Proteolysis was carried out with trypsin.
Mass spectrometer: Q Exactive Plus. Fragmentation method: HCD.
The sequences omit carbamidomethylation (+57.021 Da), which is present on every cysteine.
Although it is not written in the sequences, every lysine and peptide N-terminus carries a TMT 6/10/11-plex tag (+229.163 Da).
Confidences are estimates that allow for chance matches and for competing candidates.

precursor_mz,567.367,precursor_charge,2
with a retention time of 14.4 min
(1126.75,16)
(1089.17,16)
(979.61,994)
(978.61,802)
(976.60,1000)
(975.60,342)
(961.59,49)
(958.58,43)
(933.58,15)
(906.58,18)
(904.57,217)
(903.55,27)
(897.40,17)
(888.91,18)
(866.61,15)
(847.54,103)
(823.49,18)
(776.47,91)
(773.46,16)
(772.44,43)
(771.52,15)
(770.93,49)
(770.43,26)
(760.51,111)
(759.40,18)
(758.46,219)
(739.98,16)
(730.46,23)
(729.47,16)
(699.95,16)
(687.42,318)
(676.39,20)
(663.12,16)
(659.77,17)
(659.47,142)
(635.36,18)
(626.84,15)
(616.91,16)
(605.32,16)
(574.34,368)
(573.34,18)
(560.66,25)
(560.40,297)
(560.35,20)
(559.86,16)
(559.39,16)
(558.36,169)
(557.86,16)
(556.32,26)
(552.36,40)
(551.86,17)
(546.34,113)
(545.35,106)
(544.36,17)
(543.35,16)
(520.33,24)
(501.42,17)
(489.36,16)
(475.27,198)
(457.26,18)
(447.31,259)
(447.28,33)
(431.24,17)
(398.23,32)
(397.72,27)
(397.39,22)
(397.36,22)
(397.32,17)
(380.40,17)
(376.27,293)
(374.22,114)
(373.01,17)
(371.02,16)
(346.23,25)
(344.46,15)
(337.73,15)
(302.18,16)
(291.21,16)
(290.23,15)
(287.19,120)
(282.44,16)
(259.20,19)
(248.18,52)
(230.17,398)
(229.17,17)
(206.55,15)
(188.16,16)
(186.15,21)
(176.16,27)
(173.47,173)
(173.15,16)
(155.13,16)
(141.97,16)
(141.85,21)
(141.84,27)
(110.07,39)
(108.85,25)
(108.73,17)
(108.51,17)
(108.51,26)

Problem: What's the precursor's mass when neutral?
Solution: Subtract 1.00728 from the m/z and multiply the result by 2: 1132.719 Da.

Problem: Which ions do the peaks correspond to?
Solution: whole tag at 230.17; a1 at 259.20; b1 at 287.19; a2 at 346.23; b2 at 374.22; y1 at 376.27; a3 at 447.28; y2 at 447.31; b3-H2O at 457.26; b3 at 475.27; a4 at 546.34; b4-H2O at 556.32; parent-H2O++ at 558.36; y3 at 560.40; b4 at 574.34; y4 at 659.47; b5 at 687.42; a6 at 730.46; b6 at 758.46; y5 at 760.51; y6 at 847.54

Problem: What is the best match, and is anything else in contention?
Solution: {"GSTVLAK": 0.99}

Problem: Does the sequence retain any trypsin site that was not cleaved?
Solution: Count: 0.

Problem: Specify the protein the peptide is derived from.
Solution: COP9 signalosome complex subunit 4 (CTHT_0003680, G0RZP3, Chaetomium thermophilum), residues 300 to 306; it is shared, with other genes numbering 1.